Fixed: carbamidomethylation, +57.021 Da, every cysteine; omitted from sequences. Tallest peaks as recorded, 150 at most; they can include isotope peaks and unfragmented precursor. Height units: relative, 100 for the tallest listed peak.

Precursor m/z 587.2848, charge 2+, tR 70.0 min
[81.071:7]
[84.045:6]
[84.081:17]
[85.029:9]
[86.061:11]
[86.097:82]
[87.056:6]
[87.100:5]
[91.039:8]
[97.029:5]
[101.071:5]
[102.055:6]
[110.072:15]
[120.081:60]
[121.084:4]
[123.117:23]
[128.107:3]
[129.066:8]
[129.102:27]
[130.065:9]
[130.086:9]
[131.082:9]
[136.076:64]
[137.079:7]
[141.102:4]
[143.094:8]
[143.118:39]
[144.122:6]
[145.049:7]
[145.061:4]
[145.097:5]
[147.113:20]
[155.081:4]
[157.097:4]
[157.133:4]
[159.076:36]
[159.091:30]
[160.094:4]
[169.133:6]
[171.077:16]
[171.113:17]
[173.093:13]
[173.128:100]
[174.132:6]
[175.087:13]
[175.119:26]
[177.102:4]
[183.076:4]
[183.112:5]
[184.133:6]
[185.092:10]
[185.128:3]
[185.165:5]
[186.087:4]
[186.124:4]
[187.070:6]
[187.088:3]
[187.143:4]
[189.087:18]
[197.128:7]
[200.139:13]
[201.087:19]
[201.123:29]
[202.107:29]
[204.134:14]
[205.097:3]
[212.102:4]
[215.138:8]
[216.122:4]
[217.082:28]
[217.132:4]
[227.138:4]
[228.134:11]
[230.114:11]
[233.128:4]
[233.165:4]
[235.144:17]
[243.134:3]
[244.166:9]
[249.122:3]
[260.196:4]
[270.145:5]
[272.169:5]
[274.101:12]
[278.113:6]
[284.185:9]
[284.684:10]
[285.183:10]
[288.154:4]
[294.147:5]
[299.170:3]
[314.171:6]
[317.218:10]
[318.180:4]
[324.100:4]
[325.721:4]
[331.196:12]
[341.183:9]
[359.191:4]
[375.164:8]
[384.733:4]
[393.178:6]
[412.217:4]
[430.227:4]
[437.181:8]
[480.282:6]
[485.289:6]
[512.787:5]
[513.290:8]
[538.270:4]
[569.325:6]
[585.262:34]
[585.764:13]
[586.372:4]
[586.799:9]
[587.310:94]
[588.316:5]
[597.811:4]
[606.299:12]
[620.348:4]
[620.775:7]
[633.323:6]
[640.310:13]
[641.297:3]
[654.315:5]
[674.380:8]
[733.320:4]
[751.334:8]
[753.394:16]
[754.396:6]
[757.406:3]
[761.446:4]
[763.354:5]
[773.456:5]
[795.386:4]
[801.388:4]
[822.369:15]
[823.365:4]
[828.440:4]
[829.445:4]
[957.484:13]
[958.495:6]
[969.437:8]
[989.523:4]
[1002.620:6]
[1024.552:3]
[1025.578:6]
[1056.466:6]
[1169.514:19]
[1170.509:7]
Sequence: TDGFLCYLGK 0.99
Mods: only the fixed ones; Calculated monoisotopic mass: 1172.5536 Da; Precursor error: +1.2 ppm; Share of listed intensity explained: 27%; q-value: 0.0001; Precursor neutral mass: 1172.555 Da
Fragment matches: y1+ at 147.113; y2+ at 204.134; y3+ at 317.218; y4+ at 480.282; y5+ at 640.310; y6+ at 753.394; y8+ at 957.484; b2+ at 217.082; b3+ at 274.101; y1-H2O+ at 129.102; y1-NH3+ at 130.086; y2-H2O+ at 186.124; a2+ at 189.087; int GFL at 318.180; K-NH3 immonium at 84.081; L/I immonium at 86.097; F immonium at 120.081; Y immonium at 136.076; L/I immonium M+1 at 87.100; F immonium M+1 at 121.084; Y immonium M+1 at 137.079; y6+ M+1 at 754.396; y8+ M+1 at 958.495

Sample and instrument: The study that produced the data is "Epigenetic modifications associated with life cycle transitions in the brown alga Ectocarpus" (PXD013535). Material from Ectocarpus siliculosus was analysed. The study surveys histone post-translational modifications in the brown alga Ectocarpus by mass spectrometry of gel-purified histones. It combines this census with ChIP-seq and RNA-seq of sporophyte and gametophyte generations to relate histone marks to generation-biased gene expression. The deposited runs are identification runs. The sample: strain: Ec32; material: histones from isolated nuclei; extract: acid-extracted histones, SDS-PAGE gel band, protease digest. The peptides result from digestion with trypsin. Setup: Q Exactive HF-X, HCD.